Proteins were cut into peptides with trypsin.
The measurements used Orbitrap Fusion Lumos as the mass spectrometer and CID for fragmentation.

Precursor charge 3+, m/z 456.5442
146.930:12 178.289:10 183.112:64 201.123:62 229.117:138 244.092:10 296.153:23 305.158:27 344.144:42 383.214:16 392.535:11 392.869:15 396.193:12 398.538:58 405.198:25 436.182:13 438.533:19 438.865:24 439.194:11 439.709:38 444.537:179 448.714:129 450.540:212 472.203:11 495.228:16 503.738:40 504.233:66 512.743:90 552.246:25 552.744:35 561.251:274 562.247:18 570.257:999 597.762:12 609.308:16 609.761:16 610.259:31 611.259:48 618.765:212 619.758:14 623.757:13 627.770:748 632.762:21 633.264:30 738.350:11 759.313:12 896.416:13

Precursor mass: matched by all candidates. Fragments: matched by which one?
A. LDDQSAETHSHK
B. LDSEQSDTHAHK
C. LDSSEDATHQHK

Final answer: A, LDDQSAETHSHK. The b and y ion matches total 14 for A, 4 for B and 4 for C.

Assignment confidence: 99%
Interpreted peaks: a2 201.12 | b2 229.12 | internal-DQ 244.09 | y5-H2O^2+ 296.15 | y5^2+ 305.16 | b3 344.14 | y7-H2O^2+ 396.19 | y7^2+ 405.20 | internal-AETH 439.19 | y8-H2O^2+ 439.71 | y8^2+ 448.71 | p-H2O^3+ 450.54 | b4 472.20 | y9-H2O^2+ 503.74 | y9-NH3^2+ 504.23 | y9^2+ 512.74 | y10-H2O^2+ 561.25 | y10^2+ 570.26 | y5 609.31 | b11^2+ 611.26 | y11-H2O^2+ 618.77 | y11^2+ 627.77 | y6 738.35 | b7 759.31 | y8 896.42